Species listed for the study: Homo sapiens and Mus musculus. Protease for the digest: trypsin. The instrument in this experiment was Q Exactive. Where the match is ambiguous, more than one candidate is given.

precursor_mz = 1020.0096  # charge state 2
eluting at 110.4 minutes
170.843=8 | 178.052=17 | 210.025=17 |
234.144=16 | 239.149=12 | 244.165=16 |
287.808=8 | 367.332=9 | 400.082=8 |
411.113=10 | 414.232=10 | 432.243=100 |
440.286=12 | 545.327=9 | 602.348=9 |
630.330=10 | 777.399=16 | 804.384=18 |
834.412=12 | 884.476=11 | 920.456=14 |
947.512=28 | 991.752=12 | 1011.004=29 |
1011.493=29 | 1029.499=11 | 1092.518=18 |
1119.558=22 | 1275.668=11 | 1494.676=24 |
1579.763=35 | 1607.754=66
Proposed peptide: RYPNVFGIGDC(+57.02)TNLPTSK
Match confidence: highly likely
Elemental formula: C89H139N25O28S | Calculated mass: 2037.9942 Da | Error: +5.1 ppm | Matched intensity: 70% | Cleavages seen: 8 of 17 | Source protein: Sulfide:quinone oxidoreductase, mitochondrial (SQOR, Q9Y6N5) | Location: 327-344 | Species: Homo sapiens | Order taken from the database: R1-V5, G9-D10, C11-N13, P15-T16, S17-K18
Annotated peaks: y4 (432.243), b14 (1607.754), a14 (1579.763), precursor-NH3^2 (1011.493), precursor-H2O^2 (1011.004), b8 (947.512), b13 (1494.676), b10 (1119.558), b14^2 (804.384), y2 (234.144), b6 (777.399), y8 (920.456), b7 (834.412), y4-H2O (414.232), b5 (630.330), y5 (545.327)